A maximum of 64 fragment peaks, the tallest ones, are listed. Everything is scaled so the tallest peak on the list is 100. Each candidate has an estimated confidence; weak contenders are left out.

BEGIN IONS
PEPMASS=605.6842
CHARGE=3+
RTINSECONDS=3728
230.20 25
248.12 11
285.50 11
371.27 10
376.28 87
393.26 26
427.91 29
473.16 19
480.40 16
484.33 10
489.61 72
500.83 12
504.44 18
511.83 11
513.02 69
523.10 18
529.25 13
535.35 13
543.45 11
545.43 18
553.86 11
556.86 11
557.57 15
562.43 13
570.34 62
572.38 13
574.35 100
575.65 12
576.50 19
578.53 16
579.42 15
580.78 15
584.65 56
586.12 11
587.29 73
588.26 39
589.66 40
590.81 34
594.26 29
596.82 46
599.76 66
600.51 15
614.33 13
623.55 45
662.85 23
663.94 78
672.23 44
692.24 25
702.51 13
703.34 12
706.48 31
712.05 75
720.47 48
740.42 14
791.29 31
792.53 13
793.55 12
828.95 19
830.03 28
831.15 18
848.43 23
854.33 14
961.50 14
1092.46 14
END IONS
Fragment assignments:
y1: 376.28
y3: 570.34
y4: 740.42
y5: 854.33
y5++: 427.91
y6++: 484.33
y7++: 513.02
y8++: 562.43
y11++: 712.05
b1: 393.26
b4: 692.24
b5: 791.29
b6: 848.43
b7: 961.50
b9++: 623.55
b11++: 720.47
b8-H2O++: 529.25
b9-H2O++: 614.33
parent-H2O+++: 599.76
Call: (tmt)-YPMAVGLNK(ac)GHK(tmt)
Est. probability: 99%
Mods: a TMT 6/10/11-plex tag on the N-terminus, acetylation on K9 and a TMT 6/10/11-plex tag on K12; Calculated monoisotopic mass: 1814.0279 Da; Source protein: Large ribosomal subunit protein eL36 (RPL36, Q9Y3U8); Location: 5-16; Protein's organism: Homo sapiens; Measured neutral mass: 1814.031 Da

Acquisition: Organism(s): Homo sapiens. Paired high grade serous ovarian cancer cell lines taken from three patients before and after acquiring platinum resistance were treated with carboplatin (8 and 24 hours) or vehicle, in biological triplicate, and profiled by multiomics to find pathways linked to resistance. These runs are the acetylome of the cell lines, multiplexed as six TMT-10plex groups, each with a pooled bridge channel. The sample: material: cells; health: high grade serous ovarian cancer; extract: acetyl-lysine peptide enrichment (acetylome); multiplexed conditions: cell line pairs (platinum-sensitive and resistant), carboplatin 8 h, 24 h or vehicle, plus bridge channel. The proteins were cleaved with trypsin. Measured on Orbitrap Fusion (CID). Low-resolution MS/MS; allow 0.5 m/z on fragment masses.